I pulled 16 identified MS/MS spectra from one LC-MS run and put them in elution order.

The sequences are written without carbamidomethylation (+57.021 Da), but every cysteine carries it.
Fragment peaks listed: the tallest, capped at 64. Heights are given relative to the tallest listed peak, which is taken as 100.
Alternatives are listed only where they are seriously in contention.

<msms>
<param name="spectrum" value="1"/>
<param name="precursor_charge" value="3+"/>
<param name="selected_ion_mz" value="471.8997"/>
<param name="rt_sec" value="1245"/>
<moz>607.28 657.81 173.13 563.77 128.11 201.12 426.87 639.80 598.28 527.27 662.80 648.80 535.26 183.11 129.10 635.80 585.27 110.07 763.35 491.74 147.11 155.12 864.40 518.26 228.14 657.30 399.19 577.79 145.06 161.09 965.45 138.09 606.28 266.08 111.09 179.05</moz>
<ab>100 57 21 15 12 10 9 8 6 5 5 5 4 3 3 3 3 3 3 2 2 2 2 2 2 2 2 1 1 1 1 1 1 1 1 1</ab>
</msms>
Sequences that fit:
1. VTSGSTTTTRRSC | very high, 99%
Fragment matches: 607.28 = y11++ | 657.81 = y12++ | 173.13 = a2 | 563.77 = y10++ | 201.12 = b2 | 598.28 = y11-H2O++ | 648.80 = y12-H2O++ | 535.26 = y9++ | 183.11 = b2-H2O | 763.35 = y6-NH3 | 491.74 = y8++ | 864.40 = y7-NH3 | 145.06 = internal-SG | 965.45 = y8-NH3 | 266.08 = y2 | 179.05 = y1

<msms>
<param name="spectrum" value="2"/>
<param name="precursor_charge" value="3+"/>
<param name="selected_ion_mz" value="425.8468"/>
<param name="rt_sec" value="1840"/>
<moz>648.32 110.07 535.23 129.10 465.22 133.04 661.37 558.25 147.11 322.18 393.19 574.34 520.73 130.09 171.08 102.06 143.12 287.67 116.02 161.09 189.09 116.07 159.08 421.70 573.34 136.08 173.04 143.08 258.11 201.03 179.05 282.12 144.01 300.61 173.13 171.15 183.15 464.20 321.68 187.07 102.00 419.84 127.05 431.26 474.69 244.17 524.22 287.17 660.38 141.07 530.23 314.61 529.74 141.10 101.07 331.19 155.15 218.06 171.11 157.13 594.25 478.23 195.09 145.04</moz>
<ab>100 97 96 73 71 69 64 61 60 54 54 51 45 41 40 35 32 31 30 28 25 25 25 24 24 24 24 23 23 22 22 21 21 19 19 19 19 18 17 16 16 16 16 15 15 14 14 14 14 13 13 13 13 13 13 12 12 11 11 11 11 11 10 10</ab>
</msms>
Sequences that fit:
1. CGESGHLAREC | very high, 99%
Fragment matches: 648.32 = y5 | 110.07 = Imm-H | 535.23 = y4 | 465.22 = y8++ | 133.04 = a1 | 558.25 = y10++ | 393.19 = y6++ | 520.73 = y9-H2O++ | 102.06 = Imm-E | 421.70 = y7++ | 179.05 = y1 | 282.12 = internal-SGH | 464.20 = y3 | 419.84 = precursor-H2O+++ | 314.61 = b6++ | 529.74 = y9++ | 218.06 = b2

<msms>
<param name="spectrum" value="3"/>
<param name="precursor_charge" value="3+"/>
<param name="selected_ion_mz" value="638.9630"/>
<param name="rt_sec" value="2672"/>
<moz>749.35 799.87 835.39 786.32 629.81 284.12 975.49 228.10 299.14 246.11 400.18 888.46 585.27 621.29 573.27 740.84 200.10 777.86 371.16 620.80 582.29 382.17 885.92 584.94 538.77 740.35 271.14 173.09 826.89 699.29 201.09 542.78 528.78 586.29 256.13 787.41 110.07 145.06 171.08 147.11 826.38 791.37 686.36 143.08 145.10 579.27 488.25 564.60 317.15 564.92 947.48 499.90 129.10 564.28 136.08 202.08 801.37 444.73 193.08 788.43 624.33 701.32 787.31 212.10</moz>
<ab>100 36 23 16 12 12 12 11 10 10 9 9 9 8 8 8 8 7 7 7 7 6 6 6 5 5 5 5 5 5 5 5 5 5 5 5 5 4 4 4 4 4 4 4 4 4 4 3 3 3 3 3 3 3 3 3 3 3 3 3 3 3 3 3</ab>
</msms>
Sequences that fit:
1. SGTATPQRSGSVSNYRSC | high, 90%
Fragment matches: 749.35 = y13++ | 799.87 = y14++ | 835.39 = y15++ | 786.32 = y6 | 284.12 = y4-H2O++ | 228.10 = b3-H2O | 299.14 = b4-H2O | 246.11 = b3 | 400.18 = b5-H2O | 740.84 = y13-NH3++ | 885.92 = y16++ | 740.35 = y13-H2O++ | 173.09 = internal-TA | 826.89 = y15-H2O++ M+1 | 699.29 = y5 | 145.06 = b2 | 826.38 = y15-H2O++ | 145.10 = internal-TA-CO | 317.15 = b4 | 136.08 = Imm-Y | 202.08 = internal-SN

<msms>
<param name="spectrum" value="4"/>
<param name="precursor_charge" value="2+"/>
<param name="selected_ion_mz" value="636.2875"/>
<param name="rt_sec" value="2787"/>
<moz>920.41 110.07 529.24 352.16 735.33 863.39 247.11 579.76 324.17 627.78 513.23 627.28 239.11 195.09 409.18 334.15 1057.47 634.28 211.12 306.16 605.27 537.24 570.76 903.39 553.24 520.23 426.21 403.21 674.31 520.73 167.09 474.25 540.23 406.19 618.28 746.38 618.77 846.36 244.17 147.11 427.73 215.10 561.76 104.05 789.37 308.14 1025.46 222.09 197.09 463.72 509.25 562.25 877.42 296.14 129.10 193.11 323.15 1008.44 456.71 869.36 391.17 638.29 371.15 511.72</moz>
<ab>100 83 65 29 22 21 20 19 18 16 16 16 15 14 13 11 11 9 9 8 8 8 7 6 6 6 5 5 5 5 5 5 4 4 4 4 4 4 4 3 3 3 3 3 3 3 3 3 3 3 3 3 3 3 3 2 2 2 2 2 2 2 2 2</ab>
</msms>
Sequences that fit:
1. [+42.0106]-ATHGQTCARPM | very high, 99%
Fragment matches: 920.41 = y8 | 110.07 = Imm-H | 529.24 = y9++ | 352.16 = b3 | 735.33 = y6 | 863.39 = y7 | 247.11 = y2 | 579.76 = y10++ | 324.17 = a3 | 627.78 = precursor-NH3++ | 513.23 = b9++ | 627.28 = precursor-H2O++ | 239.11 = internal-TH | 195.09 = internal-HG | 409.18 = b4 | 334.15 = b3-H2O | 1057.47 = y9 | 634.28 = y5 | 211.12 = internal-TH-CO | 537.24 = b5 | 903.39 = y8-NH3 | 520.23 = y9-H2O++ | 403.21 = y3 | 520.73 = y9-NH3++ | 167.09 = internal-HG-CO | 474.25 = y4 | 846.36 = y7-NH3 | 215.10 = b2 | 561.76 = b10++ | 104.05 = Imm-M | 1025.46 = b9 | 197.09 = b2-H2O | 509.25 = a5 | 296.14 = internal-THG | 323.15 = internal-HGQ | 1008.44 = b9-NH3 | 869.36 = b8 | 391.17 = b4-H2O | 638.29 = b6

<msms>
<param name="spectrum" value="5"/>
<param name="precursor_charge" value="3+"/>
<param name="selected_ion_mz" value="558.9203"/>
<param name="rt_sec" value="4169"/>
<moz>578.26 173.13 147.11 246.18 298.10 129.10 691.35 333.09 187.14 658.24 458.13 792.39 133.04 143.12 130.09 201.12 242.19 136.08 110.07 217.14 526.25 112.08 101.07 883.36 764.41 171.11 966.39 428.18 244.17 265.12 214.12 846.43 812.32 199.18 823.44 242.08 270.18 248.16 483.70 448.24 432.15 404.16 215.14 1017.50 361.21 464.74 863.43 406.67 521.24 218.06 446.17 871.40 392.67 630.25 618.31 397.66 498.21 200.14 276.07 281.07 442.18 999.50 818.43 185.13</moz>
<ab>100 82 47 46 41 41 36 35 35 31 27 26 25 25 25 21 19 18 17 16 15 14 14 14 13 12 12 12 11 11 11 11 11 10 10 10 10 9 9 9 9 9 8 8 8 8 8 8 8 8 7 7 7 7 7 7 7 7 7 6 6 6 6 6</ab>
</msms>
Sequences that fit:
1. SLCHCPGATIGCDVK | very high, 99%
Fragment matches: 578.26 = y5 | 173.13 = a2 | 147.11 = y1 | 246.18 = y2 | 298.10 = internal-CH | 129.10 = y1-H2O | 691.35 = y6 | 333.09 = internal-GCD | 187.14 = internal-TI-CO | 658.24 = b5 | 458.13 = internal-CHC | 792.39 = y7 | 133.04 = Imm-C(cam) | 143.12 = internal-IG-CO | 130.09 = y1-NH3 | 201.12 = b2 | 110.07 = Imm-H | 883.36 = b8 | 171.11 = internal-IG | 966.39 = b9-H2O | 812.32 = b7 | 483.70 = b9-H2O++ | 432.15 = internal-GCDV | 215.14 = internal-TI | 1017.50 = y10 | 361.21 = y3 | 863.43 = y8 | 406.67 = b7++ | 521.24 = y4 | 218.06 = internal-GC | 446.17 = internal-IGCD | 397.66 = b7-H2O++ | 498.21 = b4 | 276.07 = internal-CD | 442.18 = b8++ | 999.50 = y10-H2O

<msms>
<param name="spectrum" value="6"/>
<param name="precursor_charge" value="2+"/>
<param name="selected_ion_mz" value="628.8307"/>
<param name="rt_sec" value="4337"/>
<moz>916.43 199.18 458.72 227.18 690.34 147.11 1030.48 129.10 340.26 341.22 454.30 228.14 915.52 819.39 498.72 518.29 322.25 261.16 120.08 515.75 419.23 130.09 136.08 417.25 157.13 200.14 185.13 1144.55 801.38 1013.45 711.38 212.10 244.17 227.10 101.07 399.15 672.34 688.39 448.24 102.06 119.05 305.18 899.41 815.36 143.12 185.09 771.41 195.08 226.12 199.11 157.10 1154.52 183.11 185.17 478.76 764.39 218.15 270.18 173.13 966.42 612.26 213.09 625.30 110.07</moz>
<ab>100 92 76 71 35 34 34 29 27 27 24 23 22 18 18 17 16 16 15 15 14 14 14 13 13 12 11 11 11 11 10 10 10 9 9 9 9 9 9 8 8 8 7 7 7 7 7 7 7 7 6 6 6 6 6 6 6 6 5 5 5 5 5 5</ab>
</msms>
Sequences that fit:
1. ILNPEGDVNSAK | very high, 99%
Fragment matches: 916.43 = y9 | 199.18 = a2 | 458.72 = y9++ | 227.18 = b2 | 690.34 = y7 | 147.11 = y1 | 1030.48 = y10 | 129.10 = y1-H2O | 341.22 = b3 | 228.14 = internal-LN | 819.39 = y8 | 518.29 = y5 | 515.75 = y10++ | 419.23 = y4 | 130.09 = y1-NH3 | 200.14 = y2-H2O | 801.38 = y8-H2O | 1013.45 = y10-NH3 | 212.10 = internal-NP | 227.10 = internal-PE | 399.15 = internal-PEGD | 672.34 = y7-H2O | 102.06 = Imm-E | 305.18 = y3 | 899.41 = y9-NH3 | 199.11 = internal-PE-CO | 218.15 = y2 | 612.26 = internal-PEGDVN

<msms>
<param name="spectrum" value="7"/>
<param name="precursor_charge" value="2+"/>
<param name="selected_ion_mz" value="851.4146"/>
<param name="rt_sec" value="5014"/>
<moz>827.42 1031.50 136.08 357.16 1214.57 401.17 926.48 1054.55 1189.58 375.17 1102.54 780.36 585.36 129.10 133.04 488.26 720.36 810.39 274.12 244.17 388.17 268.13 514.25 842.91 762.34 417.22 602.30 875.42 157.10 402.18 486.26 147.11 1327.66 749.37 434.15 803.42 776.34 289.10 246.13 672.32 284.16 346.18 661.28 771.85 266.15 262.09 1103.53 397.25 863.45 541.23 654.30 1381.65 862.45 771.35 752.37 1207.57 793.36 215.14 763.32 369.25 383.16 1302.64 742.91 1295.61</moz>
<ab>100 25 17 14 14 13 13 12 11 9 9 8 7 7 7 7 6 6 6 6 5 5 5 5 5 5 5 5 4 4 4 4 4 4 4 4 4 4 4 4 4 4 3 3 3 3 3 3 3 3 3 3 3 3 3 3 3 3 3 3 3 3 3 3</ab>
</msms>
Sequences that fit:
1. ITCLCQVPQNAANRG | very high, 99%
Fragment matches: 827.42 = y8 | 357.16 = b3-H2O | 1214.57 = b10 | 926.48 = y9 | 1054.55 = y10 | 375.17 = b3 | 133.04 = Imm-C(cam) | 488.26 = b4 | 810.39 = y8-NH3 | 274.12 = internal-CL | 388.17 = internal-CQV | 842.91 = precursor-NH3++ | 417.22 = y4 | 602.30 = y6 | 875.42 = b7 | 402.18 = internal-LCQ | 1327.66 = y12 | 434.15 = internal-CLC | 776.34 = b6 | 289.10 = internal-CQ | 246.13 = internal-CL-CO | 346.18 = y3 | 262.09 = internal-TC | 215.14 = b2

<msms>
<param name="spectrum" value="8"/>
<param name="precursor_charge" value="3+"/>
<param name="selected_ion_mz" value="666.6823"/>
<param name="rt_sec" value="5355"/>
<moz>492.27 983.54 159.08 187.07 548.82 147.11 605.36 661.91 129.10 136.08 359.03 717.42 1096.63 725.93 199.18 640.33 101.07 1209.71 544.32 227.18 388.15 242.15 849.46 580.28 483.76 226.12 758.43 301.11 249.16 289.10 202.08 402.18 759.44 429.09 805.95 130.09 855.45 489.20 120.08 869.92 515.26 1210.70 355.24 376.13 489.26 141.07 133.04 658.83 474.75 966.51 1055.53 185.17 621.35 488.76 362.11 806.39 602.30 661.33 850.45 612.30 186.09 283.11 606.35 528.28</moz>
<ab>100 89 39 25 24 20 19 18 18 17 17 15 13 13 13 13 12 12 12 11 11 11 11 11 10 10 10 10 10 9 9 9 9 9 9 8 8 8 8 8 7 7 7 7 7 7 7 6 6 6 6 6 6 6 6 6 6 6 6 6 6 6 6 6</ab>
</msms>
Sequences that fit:
1. DANSCQIIIPQNQVNRK | very high, 99%
Fragment matches: 492.27 = y8++ | 983.54 = y8 | 159.08 = a2 | 187.07 = b2 | 548.82 = y9++ | 147.11 = y1 | 605.36 = y10++ | 661.91 = y11++ | 129.10 = y1-H2O | 717.42 = y12-NH3++ | 1096.63 = y9 | 725.93 = y12++ | 199.18 = internal-II-CO | 101.07 = Imm-Q | 1209.71 = y10 | 227.18 = internal-II | 388.15 = b4 | 242.15 = internal-QI | 849.46 = y14++ | 483.76 = y8-NH3++ | 226.12 = internal-PQ | 758.43 = y6 | 301.11 = b3 | 289.10 = internal-CQ | 202.08 = internal-NS | 402.18 = internal-CQI | 805.95 = y13++ | 130.09 = y1-NH3 | 355.24 = internal-QII | 376.13 = internal-SCQ | 133.04 = Imm-C(cam) | 966.51 = y8-NH3 | 362.11 = internal-NSC | 186.09 = internal-AN | 283.11 = b3-H2O

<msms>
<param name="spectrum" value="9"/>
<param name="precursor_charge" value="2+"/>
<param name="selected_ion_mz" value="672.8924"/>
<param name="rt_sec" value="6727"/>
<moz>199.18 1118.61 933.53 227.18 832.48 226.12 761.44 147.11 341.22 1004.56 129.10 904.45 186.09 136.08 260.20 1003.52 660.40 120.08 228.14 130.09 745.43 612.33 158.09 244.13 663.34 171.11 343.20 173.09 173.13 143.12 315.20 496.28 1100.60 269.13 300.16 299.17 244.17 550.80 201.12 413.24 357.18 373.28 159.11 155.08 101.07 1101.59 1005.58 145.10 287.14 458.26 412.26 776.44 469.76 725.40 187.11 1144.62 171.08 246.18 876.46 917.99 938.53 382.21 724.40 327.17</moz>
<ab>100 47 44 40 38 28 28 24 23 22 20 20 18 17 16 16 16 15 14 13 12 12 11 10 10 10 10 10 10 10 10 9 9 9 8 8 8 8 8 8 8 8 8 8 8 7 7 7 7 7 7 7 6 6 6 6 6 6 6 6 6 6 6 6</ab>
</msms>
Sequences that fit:
1. LINATATGTEILK | very high, 99%
Fragment matches: 199.18 = a2 | 1118.61 = y11 | 933.53 = y9 | 227.18 = b2 | 832.48 = y8 | 226.12 = internal-ATA-H2O | 761.44 = y7 | 147.11 = y1 | 341.22 = b3 | 1004.56 = y10 | 129.10 = y1-H2O | 186.09 = internal-NA | 260.20 = y2 | 660.40 = y6 | 228.14 = internal-IN | 130.09 = y1-NH3 | 158.09 = internal-NA-CO | 244.13 = internal-ATA | 173.09 = internal-AT | 496.28 = b5-NH3 | 1100.60 = y11-H2O | 269.13 = internal-NAT-H2O | 299.17 = internal-INA | 550.80 = y11-H2O++ | 373.28 = y3 | 155.08 = internal-AT-H2O | 1101.59 = y11-NH3 | 145.10 = internal-AT-CO | 287.14 = internal-NAT | 458.26 = y9-H2O++ | 412.26 = b4 | 724.40 = b8-H2O

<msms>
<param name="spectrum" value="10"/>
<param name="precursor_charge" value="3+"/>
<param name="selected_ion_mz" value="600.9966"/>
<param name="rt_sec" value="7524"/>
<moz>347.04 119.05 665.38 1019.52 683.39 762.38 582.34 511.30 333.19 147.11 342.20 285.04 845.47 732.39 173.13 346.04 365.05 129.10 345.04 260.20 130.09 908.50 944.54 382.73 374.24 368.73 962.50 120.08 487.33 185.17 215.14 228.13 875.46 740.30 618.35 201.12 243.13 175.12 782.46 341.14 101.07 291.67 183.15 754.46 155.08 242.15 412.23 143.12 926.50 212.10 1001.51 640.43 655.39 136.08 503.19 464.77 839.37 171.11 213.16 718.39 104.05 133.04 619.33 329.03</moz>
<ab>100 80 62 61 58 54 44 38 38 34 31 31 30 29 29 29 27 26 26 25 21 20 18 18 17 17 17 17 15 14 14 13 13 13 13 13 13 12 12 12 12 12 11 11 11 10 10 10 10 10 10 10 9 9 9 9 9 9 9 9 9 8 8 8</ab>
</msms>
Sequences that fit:
1. RAPSVATVGSICDLNLK | very high, 99%
Fragment matches: 665.38 = b7-H2O | 1019.52 = y9 | 683.39 = b7 | 762.38 = y6 | 582.34 = b6 | 511.30 = b5 | 333.19 = b7-H2O++ | 147.11 = y1 | 342.20 = b7++ | 173.13 = internal-TV-CO | 129.10 = y1-H2O | 260.20 = y2 | 130.09 = y1-NH3 | 908.50 = b10-H2O | 382.73 = b8-H2O++ | 374.24 = y3 | 962.50 = y8 | 487.33 = y4 | 228.13 = internal-LN | 875.46 = y7 | 201.12 = internal-TV | 782.46 = b8 | 291.67 = b6++ | 754.46 = a8 | 412.23 = b4 | 143.12 = internal-VA-CO | 926.50 = b10 | 1001.51 = y9-H2O | 655.39 = a7 | 503.19 = internal-CDLN | 171.11 = internal-VA | 133.04 = Imm-C(cam)

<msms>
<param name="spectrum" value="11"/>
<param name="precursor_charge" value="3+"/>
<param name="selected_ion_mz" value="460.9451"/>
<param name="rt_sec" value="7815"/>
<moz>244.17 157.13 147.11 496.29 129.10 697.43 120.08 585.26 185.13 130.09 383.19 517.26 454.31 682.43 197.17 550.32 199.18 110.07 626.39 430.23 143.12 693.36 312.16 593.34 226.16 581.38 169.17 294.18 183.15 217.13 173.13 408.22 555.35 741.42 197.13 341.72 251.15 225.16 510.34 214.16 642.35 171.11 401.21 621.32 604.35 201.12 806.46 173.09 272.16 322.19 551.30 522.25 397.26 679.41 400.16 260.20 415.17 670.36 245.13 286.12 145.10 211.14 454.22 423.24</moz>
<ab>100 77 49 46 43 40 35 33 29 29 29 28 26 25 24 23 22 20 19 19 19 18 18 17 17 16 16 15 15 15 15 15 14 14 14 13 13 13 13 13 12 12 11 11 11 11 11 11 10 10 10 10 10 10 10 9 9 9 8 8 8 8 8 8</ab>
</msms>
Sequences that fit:
1. AIESIAVAATPIPK | very high, 99%
Fragment matches: 244.17 = y2 | 157.13 = a2 | 147.11 = y1 | 129.10 = y1-H2O | 697.43 = y7 | 185.13 = b2 | 130.09 = y1-NH3 | 383.19 = b4-H2O | 454.31 = y4 | 626.39 = y6 | 226.16 = y2-H2O | 555.35 = y5 | 401.21 = b4 | 272.16 = internal-SIA | 679.41 = y7-H2O

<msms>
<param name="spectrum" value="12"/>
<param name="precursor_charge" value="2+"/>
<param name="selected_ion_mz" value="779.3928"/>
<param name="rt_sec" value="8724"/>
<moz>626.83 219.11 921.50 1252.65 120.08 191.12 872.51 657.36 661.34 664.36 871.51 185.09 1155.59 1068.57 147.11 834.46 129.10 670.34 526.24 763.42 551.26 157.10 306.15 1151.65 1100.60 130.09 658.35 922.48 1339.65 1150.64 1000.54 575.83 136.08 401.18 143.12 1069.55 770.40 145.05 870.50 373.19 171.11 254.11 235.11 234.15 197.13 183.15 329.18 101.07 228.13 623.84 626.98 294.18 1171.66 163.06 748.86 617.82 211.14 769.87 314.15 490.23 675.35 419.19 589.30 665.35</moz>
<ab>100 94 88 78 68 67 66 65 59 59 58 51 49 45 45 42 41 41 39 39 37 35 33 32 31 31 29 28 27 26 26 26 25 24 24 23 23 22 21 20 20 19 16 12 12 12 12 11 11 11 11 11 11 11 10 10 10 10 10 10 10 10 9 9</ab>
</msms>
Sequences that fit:
1. AFSPSFSAVISTSEK | high, 90%
Fragment matches: 626.83 = y12++ | 219.11 = b2 | 921.50 = y9 | 1252.65 = y12 | 120.08 = Imm-F | 191.12 = a2 | 661.34 = y13-H2O++ | 664.36 = y6 | 185.09 = internal-SP | 1155.59 = y11 | 1068.57 = y10 | 147.11 = y1 | 834.46 = y8 | 129.10 = y1-H2O | 670.34 = y13++ | 763.42 = y7 | 551.26 = y5 | 157.10 = internal-SP-CO | 306.15 = b3 | 130.09 = y1-NH3 | 1339.65 = y13 | 143.12 = internal-AV-CO | 770.40 = precursor-H2O++ | 171.11 = internal-AV | 235.11 = internal-FS | 617.82 = y12-H2O++ | 490.23 = b5 | 419.19 = internal-FSPS | 589.30 = internal-PSFSAV

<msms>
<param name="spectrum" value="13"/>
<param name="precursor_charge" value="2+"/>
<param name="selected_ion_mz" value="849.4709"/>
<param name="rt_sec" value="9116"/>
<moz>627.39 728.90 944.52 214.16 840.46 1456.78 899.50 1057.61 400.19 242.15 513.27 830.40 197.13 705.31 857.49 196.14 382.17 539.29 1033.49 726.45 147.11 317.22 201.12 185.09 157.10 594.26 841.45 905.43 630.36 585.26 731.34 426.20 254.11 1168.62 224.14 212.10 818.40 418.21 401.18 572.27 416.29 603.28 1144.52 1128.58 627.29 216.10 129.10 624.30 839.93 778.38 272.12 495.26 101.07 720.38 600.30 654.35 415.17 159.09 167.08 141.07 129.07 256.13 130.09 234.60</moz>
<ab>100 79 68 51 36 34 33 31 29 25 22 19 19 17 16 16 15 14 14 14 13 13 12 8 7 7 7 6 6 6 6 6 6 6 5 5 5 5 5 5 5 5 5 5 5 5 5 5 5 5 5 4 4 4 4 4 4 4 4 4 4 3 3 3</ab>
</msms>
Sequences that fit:
1. QLPSSQISMVPNVGLK | very high, 99%
Fragment matches: 627.39 = y6 | 728.90 = y14++ | 944.52 = y9 | 214.16 = a2 | 840.46 = precursor-H2O++ | 1456.78 = y14 | 1057.61 = y10 | 400.19 = internal-PSSQ | 242.15 = b2 | 513.27 = b5 | 197.13 = internal-VP | 857.49 = y8 | 726.45 = y7 | 147.11 = y1 | 317.22 = y3 | 201.12 = internal-IS | 185.09 = internal-PS | 157.10 = internal-VG | 841.45 = b8 | 254.11 = internal-PSS-H2O | 1168.62 = b11 | 224.14 = b2-H2O | 212.10 = internal-PN | 416.29 = y4 | 216.10 = internal-SQ | 129.10 = y1-H2O | 624.30 = b6-NH3 | 272.12 = internal-PSS | 495.26 = b5-H2O | 101.07 = a1 | 720.38 = y14-NH3++ | 600.30 = internal-PSSQIS | 167.08 = internal-PS-H2O | 130.09 = y1-NH3

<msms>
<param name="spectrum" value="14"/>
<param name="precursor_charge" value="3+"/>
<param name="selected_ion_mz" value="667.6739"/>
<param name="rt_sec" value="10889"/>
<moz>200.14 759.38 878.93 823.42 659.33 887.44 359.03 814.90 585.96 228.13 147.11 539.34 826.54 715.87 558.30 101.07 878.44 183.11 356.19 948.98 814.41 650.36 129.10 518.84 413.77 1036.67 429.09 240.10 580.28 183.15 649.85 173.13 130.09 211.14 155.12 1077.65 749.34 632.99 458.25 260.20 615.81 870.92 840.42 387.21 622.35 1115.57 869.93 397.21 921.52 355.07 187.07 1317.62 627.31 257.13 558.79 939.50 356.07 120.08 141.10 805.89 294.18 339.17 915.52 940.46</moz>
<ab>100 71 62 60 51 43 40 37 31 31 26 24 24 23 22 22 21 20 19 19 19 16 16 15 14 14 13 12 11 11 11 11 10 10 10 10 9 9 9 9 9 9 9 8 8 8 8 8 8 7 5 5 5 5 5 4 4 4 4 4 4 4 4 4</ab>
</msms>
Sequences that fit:
1. NLQQSISDAEQRGENALK | very high, 99%
Fragment matches: 200.14 = a2 | 759.38 = y14++ | 878.93 = y16-NH3++ | 823.42 = y15++ | 659.33 = y12++ | 887.44 = y16++ | 814.90 = y15-NH3++ | 228.13 = b2 | 147.11 = y1 | 715.87 = y13++ | 558.30 = y10++ | 101.07 = Imm-Q | 878.44 = y16-H2O++ | 356.19 = b3 | 814.41 = y15-H2O++ | 129.10 = y1-H2O | 130.09 = y1-NH3 | 458.25 = y8++ | 260.20 = y2 | 615.81 = y11++ | 1115.57 = y10 | 187.07 = internal-DA | 1317.62 = y12 | 257.13 = internal-QQ | 339.17 = b3-NH3 | 915.52 = y8

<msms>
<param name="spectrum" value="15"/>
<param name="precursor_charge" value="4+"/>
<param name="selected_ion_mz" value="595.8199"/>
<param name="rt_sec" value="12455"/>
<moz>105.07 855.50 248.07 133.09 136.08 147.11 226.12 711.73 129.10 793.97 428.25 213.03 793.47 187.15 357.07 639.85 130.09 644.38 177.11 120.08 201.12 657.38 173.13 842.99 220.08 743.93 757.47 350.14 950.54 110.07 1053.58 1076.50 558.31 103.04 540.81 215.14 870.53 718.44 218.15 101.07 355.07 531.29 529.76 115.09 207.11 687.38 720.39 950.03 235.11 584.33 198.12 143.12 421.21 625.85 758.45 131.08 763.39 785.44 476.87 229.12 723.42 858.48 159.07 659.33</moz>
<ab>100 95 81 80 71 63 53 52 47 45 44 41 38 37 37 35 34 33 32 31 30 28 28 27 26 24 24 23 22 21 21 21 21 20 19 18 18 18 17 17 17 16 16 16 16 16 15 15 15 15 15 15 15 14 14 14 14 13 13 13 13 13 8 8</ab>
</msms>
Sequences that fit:
1. SCYADVVVLRHPQPGAVELAAK | very high, 99%
Fragment matches: 855.50 = y9 | 248.07 = b2 | 136.08 = Imm-Y | 147.11 = y1 | 226.12 = internal-PGA | 711.73 = y20+++ | 129.10 = y1-H2O | 793.97 = y15++ M+1 | 428.25 = y9++ | 793.47 = y15++ | 130.09 = y1-NH3 | 201.12 = y2-NH3 | 657.38 = y19+++ | 842.99 = y16++ | 220.08 = a2 | 743.93 = y14++ | 350.14 = internal-YAD | 950.54 = y18++ M+1 | 110.07 = Imm-H | 540.81 = y11++ | 218.15 = y2 | 101.07 = Imm-Q | 687.38 = y13++ | 950.03 = y18++ | 758.45 = y8 | 763.39 = b13++

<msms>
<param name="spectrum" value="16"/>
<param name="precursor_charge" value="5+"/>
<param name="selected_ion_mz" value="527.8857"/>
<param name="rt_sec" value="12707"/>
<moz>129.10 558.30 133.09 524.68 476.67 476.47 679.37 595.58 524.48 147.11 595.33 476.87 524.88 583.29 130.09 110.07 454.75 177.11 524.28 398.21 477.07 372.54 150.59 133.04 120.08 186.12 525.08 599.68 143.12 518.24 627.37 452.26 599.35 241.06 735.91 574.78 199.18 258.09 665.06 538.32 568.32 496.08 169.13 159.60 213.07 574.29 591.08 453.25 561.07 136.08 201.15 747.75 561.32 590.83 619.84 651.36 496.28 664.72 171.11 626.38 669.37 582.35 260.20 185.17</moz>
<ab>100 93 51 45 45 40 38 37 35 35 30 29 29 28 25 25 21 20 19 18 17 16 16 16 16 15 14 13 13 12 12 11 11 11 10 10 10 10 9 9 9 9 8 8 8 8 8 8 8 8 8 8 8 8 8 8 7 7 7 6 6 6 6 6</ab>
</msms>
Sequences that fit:
1. CPHSTDRVVLIGGKPDRVVECIK | high, 90%
Fragment matches: 129.10 = y1-H2O | 558.30 = y9++ | 524.68 = precursor-NH3^5 M+1 | 476.67 = y21^5 M+1 | 476.47 = y21^5 | 679.37 = y12++ | 524.48 = precursor-NH3^5 | 147.11 = y1 | 476.87 = y21^5 M+2 | 524.88 = precursor-NH3^5 M+2 | 583.29 = b10++ | 130.09 = y1-NH3 | 110.07 = Imm-H | 524.28 = precursor-H2O^5 | 477.07 = y21^5 M+3 | 372.54 = y9+++ | 133.04 = a1 | 525.08 = precursor-NH3^5 M+3 | 518.24 = b9-NH3++ | 452.26 = y7++ | 735.91 = y13++ | 574.78 = b10-NH3++ | 258.09 = b2 | 574.29 = b10-H2O++ | 453.25 = y12+++ | 747.75 = y20+++ | 260.20 = y2

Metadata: Organism(s): Homo sapiens. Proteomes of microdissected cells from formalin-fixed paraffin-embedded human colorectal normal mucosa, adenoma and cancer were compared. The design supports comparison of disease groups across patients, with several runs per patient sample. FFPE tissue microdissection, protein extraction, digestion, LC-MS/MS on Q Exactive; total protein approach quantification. Recorded for this sample: material: colorectal tissue, microdissected cells (FFPE); clinical group: cancer. Fragmentation technique: HCD.